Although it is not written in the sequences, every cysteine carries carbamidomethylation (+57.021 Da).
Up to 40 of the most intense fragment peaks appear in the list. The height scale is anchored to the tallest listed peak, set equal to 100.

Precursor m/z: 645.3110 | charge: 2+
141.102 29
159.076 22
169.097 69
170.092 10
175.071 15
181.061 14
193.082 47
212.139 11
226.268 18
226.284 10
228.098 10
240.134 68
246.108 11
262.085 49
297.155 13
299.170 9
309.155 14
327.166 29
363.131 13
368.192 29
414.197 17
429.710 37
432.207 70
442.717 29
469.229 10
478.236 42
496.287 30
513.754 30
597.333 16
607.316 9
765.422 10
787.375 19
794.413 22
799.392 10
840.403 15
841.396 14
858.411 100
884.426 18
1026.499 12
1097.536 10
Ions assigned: 193.08 -> y2 +SS, 432.21 -> y5 +PAA, 799.39 -> y10, 262.09 -> b2 +NM(ox), 363.13 -> b3 +T, 787.38 -> b8, 858.41 -> b9 +A, 429.71 -> b9^2+, 478.24 -> b10^2+ +P, 1026.50 -> b11 +A, 513.75 -> b11^2+, 1097.54 -> b12 +A, 175.07 -> y2-H2O, 246.11 -> y3-H2O, 414.20 -> y5-H2O, 794.41 -> b9-CH4SO, 840.40 -> b9-H2O, 469.23 -> b10-H2O^2+, 141.10 -> internal-AP-CO, 159.08 -> internal-AS, 169.10 -> internal-AP, 240.13 -> internal-AAP, 297.16 -> internal-PGAA, 327.17 -> internal-PAAS, 368.19 -> internal-PGAAA
Possible sequences:
  NM(ox)TKPGAAAPAASS: 0.99
Formula: C52H88N16O20S
Calculated mass: 1288.6082 Da
Error: -0.5 ppm
From protein: glutamate--tRNA ligase (CHLRE_11g467547v5, A8JF35)
Position in protein: 750-763
Residues whose order the peaks leave open: N1-M2, P5-A8

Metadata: Organisms in this study: Synechocystis sp. PCC 6803 and Chlamydomonas reinhardtii. Digitonin lysis, anti-VIPP1 (Protein A Dynabeads) or anti-FLAG M2 immunoprecipitation, SDS-PAGE, in-gel reduction, alkylation and trypsin digestion; nano-LC C18 with Orbitrap Exploris 480 FAIMS DDA or Orbitrap Astral DIA. Recorded for this sample: extract: co-immunoprecipitation eluate, in-gel trypsin digest. Digestion enzyme: trypsin. The method of fragmentation was HCD.